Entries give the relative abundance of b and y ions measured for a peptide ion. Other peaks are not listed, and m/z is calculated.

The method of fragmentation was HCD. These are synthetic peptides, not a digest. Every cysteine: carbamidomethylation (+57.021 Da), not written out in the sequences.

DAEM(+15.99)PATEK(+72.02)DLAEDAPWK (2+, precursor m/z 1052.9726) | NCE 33
147.113/5 [y1],187.071/52 [b2],
316.114/100 [b3],333.192/16 [y2],
430.245/80 [y3],463.149/27 [b4],
501.282/49 [y4],560.202/3 [b5],
616.309/23 [y5],631.239/3 [b6],
732.287/2 [b7],745.352/17 [y6],
816.389/27 [y7],821.902/18 [y14++],
861.329/3 [b8],929.473/24 [y8],
1044.500/29 [y9],1244.616/28 [y10],
1373.658/16 [y11],1474.706/28 [y12],
1545.743/8 [y13],1642.796/48 [y14]

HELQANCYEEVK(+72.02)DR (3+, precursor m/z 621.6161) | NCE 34
175.119/100 [y1],267.109/12 [b2],
290.146/17 [y2],290.148/17 [b5++],
380.193/10 [b3],490.262/41 [y3],
579.289/15 [b5],589.330/35 [y4],
693.331/17 [b6],718.373/46 [y5],
847.416/61 [y6],1010.479/24 [y7]

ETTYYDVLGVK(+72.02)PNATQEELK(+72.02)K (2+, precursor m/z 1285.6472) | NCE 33
147.113/3 [y1],231.098/3 [b2],
332.145/8 [b3],347.229/12 [y2],
460.313/10 [y3],495.209/5 [b4],
589.356/9 [y4],658.272/2 [b5],
718.398/10 [y5],773.299/9 [b6],
846.457/10 [y6],872.367/5 [b7],
947.504/13 [y7],985.451/2 [b8],
1018.542/8 [y8],1042.473/4 [b9],
1132.584/7 [y9],1141.541/1 [b10],
1212.594/7 [b20++],1229.637/100 [y10],
1429.753/51 [y11],1528.822/9 [y12],
1585.843/42 [y13],1698.927/14 [y14],
1797.996/3 [y15],1913.023/2 [y16]

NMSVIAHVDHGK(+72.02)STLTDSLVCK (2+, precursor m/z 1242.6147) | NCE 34
147.113/16 [y1],246.091/100 [b2],
333.123/53 [b3],432.191/20 [b4],
545.275/25 [b5],681.335/29 [b12++],
753.371/69 [b7],852.440/48 [b8],
939.954/46 [b17++],967.467/43 [b9],
983.470/66 [b18++],1104.526/28 [b10]

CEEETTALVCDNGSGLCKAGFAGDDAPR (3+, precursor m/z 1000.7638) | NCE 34
175.119/26 [y1],272.172/14 [y2],
343.209/100 [y3],458.236/64 [y4],
630.284/12 [y6],701.321/9 [y7],
848.390/8 [y8],905.411/30 [y9],
976.448/36 [y10],1176.539/5 [y23++]

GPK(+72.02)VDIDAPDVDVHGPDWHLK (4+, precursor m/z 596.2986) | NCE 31
147.113/33 [y1],155.081/12 [b2],
260.197/19 [y2],349.685/3 [y5++],
355.198/57 [b3],398.211/8 [y6++],
434.724/1 [b8++],454.266/24 [b4],
495.251/16 [y8++],505.584/83 [y13+++],
544.785/2 [y9++],562.277/3 [b16+++],
569.293/100 [b5],583.335/31 [y4],
590.298/23 [b11++],602.299/10 [y10++],
605.300/5 [y16+++],651.833/24 [y11++],
682.377/23 [b6],697.346/3 [b13++],
698.362/5 [y5],709.347/26 [y12++],
743.371/4 [y19+++],757.873/89 [y13++],
793.392/15 [y14++],794.386/8 [b15++],
795.415/18 [y6],797.404/60 [b7],
850.905/11 [y15++],852.436/43 [y7],
868.441/15 [b8],900.426/2 [b17++],
907.447/6 [y16++],989.495/19 [y8],
1203.591/11 [y10]

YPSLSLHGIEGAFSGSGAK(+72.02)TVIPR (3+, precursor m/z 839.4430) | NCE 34
175.119/21 [y1],261.123/11 [b2],
272.172/100 [y2],348.155/6 [b3],
385.256/37 [y3],393.248/5 [y6++],
428.222/19 [b8++],461.239/2 [b4],
484.324/29 [y4],484.764/3 [b9++],
500.793/2 [y9++],549.285/6 [b10++],
577.796/23 [b11++],585.372/78 [y5],
613.314/10 [b12++],661.356/2 [b6],
785.488/48 [y6],798.414/12 [b7],
855.436/13 [b8],856.525/25 [y7],
913.547/61 [y8],928.487/4 [y18++],
968.520/14 [b9],1000.579/40 [y9],
1028.545/8 [y20++],1057.600/86 [y10],
1097.563/8 [b10],1128.603/5 [y22++],
1144.632/83 [y11],1154.584/11 [b11],
1177.129/2 [y23++],1225.621/42 [b12],
1291.700/25 [y12],1362.738/6 [y13],
1372.690/12 [b13],1419.759/12 [y14],
1459.722/3 [b14],1516.743/3 [b15],
1548.802/7 [y15],1718.907/7 [y17],
1731.834/6 [b18]

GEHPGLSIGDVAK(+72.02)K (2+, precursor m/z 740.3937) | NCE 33
147.113/17 [y1],187.071/1 [b2],
324.130/79 [b3],347.229/32 [y2],
418.266/15 [y3],421.183/2 [b4],
478.204/5 [b5],517.334/16 [y4],
578.832/12 [y11++],591.289/10 [b6],
632.361/4 [y5],647.362/6 [y12++],
667.341/1 [b13++],678.321/5 [b7],
689.383/18 [y6],791.405/4 [b8],
802.467/9 [y7],889.499/17 [y8],
963.453/16 [b10],1002.583/6 [y9],
1059.604/18 [y10],1062.521/10 [b11],
1133.559/20 [b12],1156.657/100 [y11],
1333.675/7 [b13]

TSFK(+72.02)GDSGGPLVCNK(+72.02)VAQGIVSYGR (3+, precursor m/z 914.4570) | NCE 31
175.119/100 [y1],232.140/31 [y2],
297.150/3 [b5++],336.155/2 [b3],
395.204/17 [y3],482.236/39 [y4],
503.727/19 [b10++],536.271/24 [b4],
560.269/5 [b11++],581.304/26 [y5],
593.293/4 [b5],694.388/1 [y6],
751.410/39 [y7],795.352/5 [b7],
846.898/2 [b15++],852.373/7 [b8],
879.468/23 [y8],916.988/4 [y16++],
931.951/2 [b17++],950.505/35 [y9],
995.981/9 [b18++],1006.448/2 [b10],
1049.574/23 [y10],1218.600/5 [b12]

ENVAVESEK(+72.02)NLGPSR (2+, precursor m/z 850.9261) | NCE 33
175.119/22 [y1],244.093/57 [b2],
343.161/31 [b3],359.204/15 [y3],
414.198/22 [b4],416.225/33 [y4],
513.267/5 [b5],529.309/11 [y5],
643.352/15 [y6],786.405/8 [y14++],
843.468/20 [y7],972.511/17 [y8],
1059.543/60 [y9],1188.585/100 [y10],
1287.654/53 [y11],1358.691/50 [y12],
1457.759/5 [y13]

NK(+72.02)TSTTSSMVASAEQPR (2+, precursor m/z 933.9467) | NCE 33
175.119/15 [y1],272.172/18 [y2],
315.166/100 [b2],400.230/10 [y3],
416.214/20 [b3],529.273/7 [y4],
600.310/11 [y5],687.342/26 [y6],
758.379/43 [y7],857.448/28 [y8],
988.488/15 [y9],1075.520/29 [y10],
1162.552/47 [y11],1263.600/42 [y12],
1364.647/29 [y13],1451.679/55 [y14],
1552.727/60 [y15]

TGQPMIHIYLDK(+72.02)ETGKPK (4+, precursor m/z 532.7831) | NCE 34
147.113/27 [y1],159.076/69 [b2],
244.166/100 [y2],265.668/9 [y5++],
287.135/28 [b3],287.168/17 [y7+++],
372.261/9 [y3],429.282/35 [y4],
430.248/20 [y7++],487.761/13 [y8++],
515.228/6 [b5],530.330/92 [y5],
544.303/10 [y9++],582.315/5 [y14+++],
614.666/22 [y15+++],625.835/13 [y10++],
659.372/59 [y6],682.377/10 [y11++],
750.906/28 [y12++],807.448/20 [y13++],
859.488/22 [y7],872.969/11 [y14++],
921.495/24 [y15++],974.515/38 [y8],
1087.599/21 [y9],1250.663/35 [y10],
1269.630/7 [b11],1363.747/12 [y11]